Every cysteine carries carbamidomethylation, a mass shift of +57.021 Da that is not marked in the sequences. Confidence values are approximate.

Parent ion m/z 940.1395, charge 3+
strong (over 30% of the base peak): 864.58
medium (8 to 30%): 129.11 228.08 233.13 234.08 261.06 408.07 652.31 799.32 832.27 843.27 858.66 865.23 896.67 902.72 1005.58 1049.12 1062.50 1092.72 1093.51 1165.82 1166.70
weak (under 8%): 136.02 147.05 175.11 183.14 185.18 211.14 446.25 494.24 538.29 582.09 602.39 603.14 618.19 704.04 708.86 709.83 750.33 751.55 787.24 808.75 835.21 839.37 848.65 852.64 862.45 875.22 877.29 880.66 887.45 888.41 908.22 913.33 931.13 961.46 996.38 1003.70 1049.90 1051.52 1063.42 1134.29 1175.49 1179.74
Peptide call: INPYM[Oxidation]SSPCHVEVILTEKEELVSK - firm, 99%
Precursor mass error: +1.3 ppm
Bonds covered: 10 of 23
Species: Drosophila melanogaster
Order taken from the database: P3-Y4, P8-H10, V11-L15, E17-E20, L21-S23
Fragment assignments:
  147.05 y1
  446.25 y4
  961.46 y8
  1062.50 y9
  1005.58 y17++
  1092.72 y19++
  1165.82 y20++
  864.58 y22+++
  902.72 y23+++
  228.08 b2
  602.39 b10++
  129.11 y1-H2O
  799.32 y14-H2O++
  211.14 b2-NH3
  618.19 b5-NH3
  832.27 y7 or y21+++
  1049.12 y18++ or b18-H2O++
  136.02 immonium Y
  1063.42 y9 M+1

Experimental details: Organisms in this study: Drosophila melanogaster and Homo sapiens. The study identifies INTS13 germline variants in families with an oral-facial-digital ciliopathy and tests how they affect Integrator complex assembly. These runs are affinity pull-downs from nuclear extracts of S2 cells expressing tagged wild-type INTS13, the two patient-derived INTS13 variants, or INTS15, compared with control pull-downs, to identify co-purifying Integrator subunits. Experimental condition: strain: S2. Digestion: trypsin. Note that the instrument was Orbitrap Fusion. Fragment m/z values are accurate only to about 0.5.